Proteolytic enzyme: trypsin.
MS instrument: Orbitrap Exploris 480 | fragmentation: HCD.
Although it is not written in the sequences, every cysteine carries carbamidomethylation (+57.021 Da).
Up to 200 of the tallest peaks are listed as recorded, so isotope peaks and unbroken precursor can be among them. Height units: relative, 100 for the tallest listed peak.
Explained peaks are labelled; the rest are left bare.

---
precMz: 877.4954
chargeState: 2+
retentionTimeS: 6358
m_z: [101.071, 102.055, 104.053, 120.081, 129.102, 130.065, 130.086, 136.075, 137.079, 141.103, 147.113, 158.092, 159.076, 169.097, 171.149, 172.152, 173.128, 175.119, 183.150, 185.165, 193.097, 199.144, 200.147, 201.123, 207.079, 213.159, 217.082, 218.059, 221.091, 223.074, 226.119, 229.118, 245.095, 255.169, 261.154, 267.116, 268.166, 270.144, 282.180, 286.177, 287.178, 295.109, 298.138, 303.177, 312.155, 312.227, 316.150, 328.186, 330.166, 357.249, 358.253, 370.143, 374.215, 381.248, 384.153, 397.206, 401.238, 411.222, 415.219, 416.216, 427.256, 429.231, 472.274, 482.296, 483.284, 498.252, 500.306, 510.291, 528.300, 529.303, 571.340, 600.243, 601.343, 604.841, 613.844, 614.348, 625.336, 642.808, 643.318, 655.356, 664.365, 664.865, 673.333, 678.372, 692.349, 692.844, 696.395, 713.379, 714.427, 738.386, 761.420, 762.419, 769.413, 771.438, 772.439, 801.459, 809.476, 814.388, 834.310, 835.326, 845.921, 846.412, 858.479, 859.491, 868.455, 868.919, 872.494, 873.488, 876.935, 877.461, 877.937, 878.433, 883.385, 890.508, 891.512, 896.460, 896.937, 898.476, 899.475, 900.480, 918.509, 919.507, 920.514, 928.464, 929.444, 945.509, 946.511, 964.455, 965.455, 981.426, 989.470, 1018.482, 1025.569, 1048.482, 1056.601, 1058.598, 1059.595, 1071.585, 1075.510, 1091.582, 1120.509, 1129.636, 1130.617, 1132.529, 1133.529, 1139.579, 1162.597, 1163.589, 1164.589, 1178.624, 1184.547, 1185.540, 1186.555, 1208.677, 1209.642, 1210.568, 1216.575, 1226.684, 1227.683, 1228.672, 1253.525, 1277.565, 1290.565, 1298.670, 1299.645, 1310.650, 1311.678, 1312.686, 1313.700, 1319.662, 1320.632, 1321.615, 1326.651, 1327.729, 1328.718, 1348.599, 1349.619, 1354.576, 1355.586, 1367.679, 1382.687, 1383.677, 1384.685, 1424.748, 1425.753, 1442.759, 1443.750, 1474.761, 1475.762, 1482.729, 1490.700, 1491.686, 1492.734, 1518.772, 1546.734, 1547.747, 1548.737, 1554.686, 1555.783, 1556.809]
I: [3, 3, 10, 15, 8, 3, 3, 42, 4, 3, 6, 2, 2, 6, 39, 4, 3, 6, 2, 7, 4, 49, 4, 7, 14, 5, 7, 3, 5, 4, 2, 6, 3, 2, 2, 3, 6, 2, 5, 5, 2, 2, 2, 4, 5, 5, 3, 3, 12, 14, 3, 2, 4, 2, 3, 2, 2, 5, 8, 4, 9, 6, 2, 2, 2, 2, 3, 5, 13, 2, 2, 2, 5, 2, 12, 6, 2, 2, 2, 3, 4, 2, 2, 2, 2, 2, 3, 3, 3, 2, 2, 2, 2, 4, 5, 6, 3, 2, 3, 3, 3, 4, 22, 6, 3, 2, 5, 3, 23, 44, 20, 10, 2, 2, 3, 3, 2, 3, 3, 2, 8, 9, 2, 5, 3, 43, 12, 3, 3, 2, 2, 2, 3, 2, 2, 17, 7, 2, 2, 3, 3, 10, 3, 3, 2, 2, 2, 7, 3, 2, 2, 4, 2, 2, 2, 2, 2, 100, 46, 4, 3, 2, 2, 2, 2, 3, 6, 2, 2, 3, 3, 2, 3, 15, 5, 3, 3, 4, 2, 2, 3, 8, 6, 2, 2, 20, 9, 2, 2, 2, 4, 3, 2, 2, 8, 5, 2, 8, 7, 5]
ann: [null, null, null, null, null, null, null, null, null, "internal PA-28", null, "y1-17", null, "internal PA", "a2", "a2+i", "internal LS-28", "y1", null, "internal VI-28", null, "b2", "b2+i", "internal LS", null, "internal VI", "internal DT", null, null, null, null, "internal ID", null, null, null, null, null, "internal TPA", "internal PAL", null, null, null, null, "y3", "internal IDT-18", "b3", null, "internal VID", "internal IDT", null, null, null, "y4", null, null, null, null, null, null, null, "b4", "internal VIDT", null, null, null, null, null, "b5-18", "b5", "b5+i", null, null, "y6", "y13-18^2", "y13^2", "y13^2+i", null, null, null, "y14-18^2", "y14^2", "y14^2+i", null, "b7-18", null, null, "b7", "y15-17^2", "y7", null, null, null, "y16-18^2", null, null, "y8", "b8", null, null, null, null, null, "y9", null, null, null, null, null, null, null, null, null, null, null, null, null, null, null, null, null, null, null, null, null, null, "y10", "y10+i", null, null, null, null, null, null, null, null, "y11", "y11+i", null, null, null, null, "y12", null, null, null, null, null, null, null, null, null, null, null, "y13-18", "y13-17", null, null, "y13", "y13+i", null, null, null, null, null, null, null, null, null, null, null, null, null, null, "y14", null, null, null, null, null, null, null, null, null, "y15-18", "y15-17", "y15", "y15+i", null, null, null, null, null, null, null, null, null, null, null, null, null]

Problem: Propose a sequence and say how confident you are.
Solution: VVIDTPALSGSINLAGAR [very high, 99%]
Probable co-eluting peptide: VVSLTDRFPM(ox)YGYMG, charge 2, m/z 876.41; its peaks: y2 (207.079); b3 (286.177); y3 (370.143); b5 (500.306); b7 (771.438); y7 (834.310); b8 (918.509); b10 (1162.597)